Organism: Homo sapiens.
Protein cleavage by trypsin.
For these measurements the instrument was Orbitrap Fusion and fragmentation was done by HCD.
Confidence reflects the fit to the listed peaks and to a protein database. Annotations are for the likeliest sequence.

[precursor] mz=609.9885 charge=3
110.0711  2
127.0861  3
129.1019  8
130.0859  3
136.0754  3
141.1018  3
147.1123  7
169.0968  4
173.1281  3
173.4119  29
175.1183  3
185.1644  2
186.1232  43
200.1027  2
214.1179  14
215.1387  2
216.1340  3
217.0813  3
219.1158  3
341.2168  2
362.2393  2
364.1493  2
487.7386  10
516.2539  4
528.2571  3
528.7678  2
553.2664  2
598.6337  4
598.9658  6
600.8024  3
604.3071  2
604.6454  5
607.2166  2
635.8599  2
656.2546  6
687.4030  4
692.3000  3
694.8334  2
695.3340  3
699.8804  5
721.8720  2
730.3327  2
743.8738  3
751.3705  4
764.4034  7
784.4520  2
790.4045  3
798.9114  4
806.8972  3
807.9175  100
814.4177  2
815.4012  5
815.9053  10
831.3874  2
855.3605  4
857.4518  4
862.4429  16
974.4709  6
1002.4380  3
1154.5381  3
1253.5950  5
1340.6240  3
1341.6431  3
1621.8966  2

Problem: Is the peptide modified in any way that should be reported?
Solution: Nope.

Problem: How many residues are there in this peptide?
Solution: The peptide has 16 residues.

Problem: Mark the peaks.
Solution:
mz,ion
129.1019,y1-18
130.0859,y1-17
147.1123,y1
186.1232,a2
214.1179,b2
216.1340,internal SK
217.0813,internal SE
362.2393,y3
604.3071,parent-17(3+)
604.6454,parent-17(3+) isotope
687.4030,y6
699.8804,y12(2+)
764.4034,y13(2+)
784.4520,y7
798.9114,y14-18(2+)
807.9175,y14(2+)
857.4518,y15(2+)

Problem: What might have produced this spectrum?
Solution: NVSEELDRTPPEVSKK
Confidence: 99%

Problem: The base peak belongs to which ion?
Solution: m/z 807.9175 corresponds to y14(2+), i.e. the last 14 residues (SEELDRTPPEVSKK), charge 2+.

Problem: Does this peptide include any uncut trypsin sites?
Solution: 2, C-terminal to R8 and K15.

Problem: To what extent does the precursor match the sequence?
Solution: We calculate m/z 609.9864, so the error is +3.4 ppm.

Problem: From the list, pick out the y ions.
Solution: y1, y3, y6, y7, y12, y13, y14 and y15.